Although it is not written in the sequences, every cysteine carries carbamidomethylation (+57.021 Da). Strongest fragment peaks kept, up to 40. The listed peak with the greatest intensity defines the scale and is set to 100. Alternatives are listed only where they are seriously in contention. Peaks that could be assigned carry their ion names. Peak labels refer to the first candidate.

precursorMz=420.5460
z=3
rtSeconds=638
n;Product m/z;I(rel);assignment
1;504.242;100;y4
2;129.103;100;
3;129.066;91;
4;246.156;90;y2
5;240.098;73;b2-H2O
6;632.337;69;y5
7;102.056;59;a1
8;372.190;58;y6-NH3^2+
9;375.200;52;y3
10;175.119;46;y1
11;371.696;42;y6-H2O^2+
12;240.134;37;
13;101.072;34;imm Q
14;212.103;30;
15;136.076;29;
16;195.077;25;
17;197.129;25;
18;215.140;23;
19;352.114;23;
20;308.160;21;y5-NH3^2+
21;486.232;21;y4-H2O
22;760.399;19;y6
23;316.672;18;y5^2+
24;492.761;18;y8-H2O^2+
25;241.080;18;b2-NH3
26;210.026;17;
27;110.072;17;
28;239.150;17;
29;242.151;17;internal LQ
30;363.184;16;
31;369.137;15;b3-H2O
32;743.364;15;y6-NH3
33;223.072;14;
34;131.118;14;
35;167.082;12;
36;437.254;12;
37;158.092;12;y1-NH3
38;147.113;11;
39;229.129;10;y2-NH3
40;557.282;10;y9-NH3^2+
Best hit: EQELQKEEAR
Posterior probability: 99%
Mods: none
Elemental formula: C51H86N16O21
Theoretical neutral mass: 1258.6153 Da
Precursor mass error: +0.7 ppm
Share of listed intensity explained: 61%
Bonds covered: 6 of 9

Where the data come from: The proteins underwent trypsin digestion. How were the spectra acquired? On Q Exactive HF, using HCD.